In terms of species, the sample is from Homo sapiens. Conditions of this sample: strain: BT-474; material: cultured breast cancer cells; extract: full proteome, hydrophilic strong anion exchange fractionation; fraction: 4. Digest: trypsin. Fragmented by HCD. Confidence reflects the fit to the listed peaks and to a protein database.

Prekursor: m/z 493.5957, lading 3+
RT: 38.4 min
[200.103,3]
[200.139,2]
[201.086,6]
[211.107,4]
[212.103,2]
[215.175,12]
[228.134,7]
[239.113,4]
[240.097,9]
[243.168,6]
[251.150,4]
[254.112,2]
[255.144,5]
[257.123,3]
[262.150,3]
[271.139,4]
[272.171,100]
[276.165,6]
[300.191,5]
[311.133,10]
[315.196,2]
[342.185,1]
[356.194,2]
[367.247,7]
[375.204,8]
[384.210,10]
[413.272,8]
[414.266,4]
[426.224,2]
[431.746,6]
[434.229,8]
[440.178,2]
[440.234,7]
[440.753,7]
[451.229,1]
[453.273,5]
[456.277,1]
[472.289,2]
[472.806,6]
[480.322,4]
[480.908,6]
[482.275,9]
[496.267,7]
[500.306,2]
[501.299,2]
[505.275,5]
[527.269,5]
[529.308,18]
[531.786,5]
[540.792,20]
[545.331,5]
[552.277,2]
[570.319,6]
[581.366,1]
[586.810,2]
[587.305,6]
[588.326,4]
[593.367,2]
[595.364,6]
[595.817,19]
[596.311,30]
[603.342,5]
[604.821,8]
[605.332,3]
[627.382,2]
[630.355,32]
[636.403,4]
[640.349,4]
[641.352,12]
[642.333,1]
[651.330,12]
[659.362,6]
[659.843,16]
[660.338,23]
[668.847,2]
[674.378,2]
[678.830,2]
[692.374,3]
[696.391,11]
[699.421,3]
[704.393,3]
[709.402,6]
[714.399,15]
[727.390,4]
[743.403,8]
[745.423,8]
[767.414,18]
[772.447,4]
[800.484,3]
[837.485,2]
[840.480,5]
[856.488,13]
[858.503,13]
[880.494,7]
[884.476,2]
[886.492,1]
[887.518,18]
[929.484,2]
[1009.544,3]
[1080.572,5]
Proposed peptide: [Carbamyl]-VQQAELHTGSLPR
Posterior probability: 0.99
Formula: C62H103N21O21; Monoisotopic mass: 1477.7637 Da; Intensity explained: 54%; Bond coverage: 10 of 12; Protein: Acetyl-CoA carboxylase 1 (ACACA, Q13085); Residues whose order the peaks leave open: S10-L11, P12-R13
Peak annotations:
200.103,internal-QA
201.086,internal-AE
228.134,y_4-NH3²⁺
239.113,internal-HT
251.150,internal-LH
254.112,b_2-NH3
255.144,y_2-NH3
257.123,internal-QQ
271.139,b_2
272.171,y_2
367.247,y_3-H2O
375.204,y_7-H2O²⁺
384.210,y_7²⁺
431.746,y_8-H2O²⁺
440.753,y_8²⁺
451.229,internal-AELH
472.289,y_4
496.267,y_9-H2O²⁺
505.275,y_9²⁺
529.308,y_5
531.786,y_10-H2O²⁺
540.792,y_10²⁺
595.817,y_11-H2O²⁺
596.311,y_11-NH3²⁺
604.821,y_11²⁺
630.355,y_6
659.843,y_12-H2O²⁺
660.338,y_12-NH3²⁺
668.847,y_12²⁺
767.414,y_7
880.494,y_8
1009.544,y_9
1080.572,y_10